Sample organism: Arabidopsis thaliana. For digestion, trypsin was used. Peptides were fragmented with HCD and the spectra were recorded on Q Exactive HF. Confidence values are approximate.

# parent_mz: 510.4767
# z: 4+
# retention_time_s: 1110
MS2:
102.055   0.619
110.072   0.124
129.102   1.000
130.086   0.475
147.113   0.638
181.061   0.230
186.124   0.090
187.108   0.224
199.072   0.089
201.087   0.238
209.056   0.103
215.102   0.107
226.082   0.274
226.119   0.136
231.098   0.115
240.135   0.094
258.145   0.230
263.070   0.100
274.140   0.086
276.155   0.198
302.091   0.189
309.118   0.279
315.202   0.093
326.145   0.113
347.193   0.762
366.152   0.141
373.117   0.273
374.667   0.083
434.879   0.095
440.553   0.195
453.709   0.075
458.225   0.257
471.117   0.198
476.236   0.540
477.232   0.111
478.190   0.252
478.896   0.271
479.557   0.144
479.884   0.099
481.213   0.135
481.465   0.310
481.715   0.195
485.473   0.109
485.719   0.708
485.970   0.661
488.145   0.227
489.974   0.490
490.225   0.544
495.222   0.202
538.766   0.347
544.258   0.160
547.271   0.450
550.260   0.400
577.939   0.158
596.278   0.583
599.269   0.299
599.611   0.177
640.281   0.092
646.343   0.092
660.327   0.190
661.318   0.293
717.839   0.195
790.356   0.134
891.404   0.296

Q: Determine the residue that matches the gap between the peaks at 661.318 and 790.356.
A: A difference of 129.038 is observed; it matches glutamate (E), residue mass 129.043.

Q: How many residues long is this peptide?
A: 18 residues in total.

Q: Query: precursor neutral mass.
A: 2037.878 Da, where the mass equals 4 times (m/z − 1.00728).

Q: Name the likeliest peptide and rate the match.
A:
1) ENM[Oxidation]DVDKDGKTENAEAEK | almost certain

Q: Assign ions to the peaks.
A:
* 102.055 = a1
* 129.102 = y1-H2O
* 130.086 = y1-NH3
* 147.113 = y1
* 186.124 = internal GK
* 187.108 = internal DV-CO
* 201.087 = internal AE
* 215.102 = internal DV
* 226.082 = b2-H2O
* 231.098 = internal TE
* 258.145 = y2-H2O
* 263.070 = internal M[Oxidation]D
* 274.140 = y5^2
* 276.155 = y2
* 347.193 = y3
* 373.117 = b3-H2O
* 440.553 = y12^3
* 458.225 = y4-H2O
* 476.236 = y4
* 478.896 = y13^3
* 488.145 = b4-H2O
* 538.766 = y10^2
* 547.271 = y5
* 550.260 = y15^3
* 596.278 = y11^2
* 599.269 = y16^3
* 660.327 = y12^2
* 661.318 = y6
* 717.839 = y13^2
* 790.356 = y7
* 891.404 = y8